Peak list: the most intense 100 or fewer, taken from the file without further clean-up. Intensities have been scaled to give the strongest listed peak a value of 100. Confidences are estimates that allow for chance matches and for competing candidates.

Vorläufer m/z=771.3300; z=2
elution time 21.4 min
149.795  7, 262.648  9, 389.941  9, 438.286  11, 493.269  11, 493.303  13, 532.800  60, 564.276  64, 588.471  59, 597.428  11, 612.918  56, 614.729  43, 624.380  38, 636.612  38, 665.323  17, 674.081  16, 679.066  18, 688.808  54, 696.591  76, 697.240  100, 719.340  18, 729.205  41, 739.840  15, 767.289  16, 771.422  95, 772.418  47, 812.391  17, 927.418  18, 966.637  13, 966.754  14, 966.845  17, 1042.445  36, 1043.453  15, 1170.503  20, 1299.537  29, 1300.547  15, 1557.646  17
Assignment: NQEQDDFTPYER
Confidence in the match: 0.99
Modified residues: none | Formula: C65H92N18O26 | Calculated mass: 1540.6430 Da | Bonds covered: 7 of 11 | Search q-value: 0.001 | Source protein: DNA polymerase sigma (SS50377_15255, V6LJN9) | Residues the ladder does not order: N1-Q2, P9-R12
Assigned peaks: 564.276 (y4), 665.323 (y5), 812.391 (y6), 927.418 (y7), 1042.445 (y8), 1043.453 (y8 13C), 1170.503 (y9), 1299.537 (y10), 1300.547 (y10 13C)

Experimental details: The sample under study is from Spironucleus salmonicida. Sample details: extract: native anti-HA co-immunoprecipitation eluate. The digestion used trypsin. The spectra were recorded on Orbitrap Fusion Lumos.